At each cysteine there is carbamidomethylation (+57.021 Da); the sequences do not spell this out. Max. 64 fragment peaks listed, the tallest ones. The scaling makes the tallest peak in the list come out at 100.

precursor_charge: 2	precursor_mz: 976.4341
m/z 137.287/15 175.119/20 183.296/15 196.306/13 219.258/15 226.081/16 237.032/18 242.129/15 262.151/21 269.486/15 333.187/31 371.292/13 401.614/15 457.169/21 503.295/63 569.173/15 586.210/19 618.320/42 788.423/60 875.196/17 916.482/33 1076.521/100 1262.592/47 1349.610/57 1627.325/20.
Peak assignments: y1 at 175.12, y2 at 262.15, y3 at 333.19, b5-NH3 at 457.17, y5 at 503.30, b6-NH3 at 586.21, y6 at 618.32, y8 at 788.42, y9 at 916.48, y10 at 1076.52, y11 at 1262.59, y12 at 1349.61
Proposed sequence: TGSNNESWCQGLDGLASR [firm, 99%]
Modifications: only the fixed ones
Backbone bonds with an ion: 10 of 17
Neutral mass: 1950.854 Da
Termini: one end was not made by the enzyme
Stretches of unproven order: T1-E6, G11-L12, G14-L15

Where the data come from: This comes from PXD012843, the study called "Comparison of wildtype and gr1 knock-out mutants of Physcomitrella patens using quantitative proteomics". Sample source (organism): Physcomitrium patens. Cleavage enzyme: trypsin. Acquired on Q Exactive with HCD.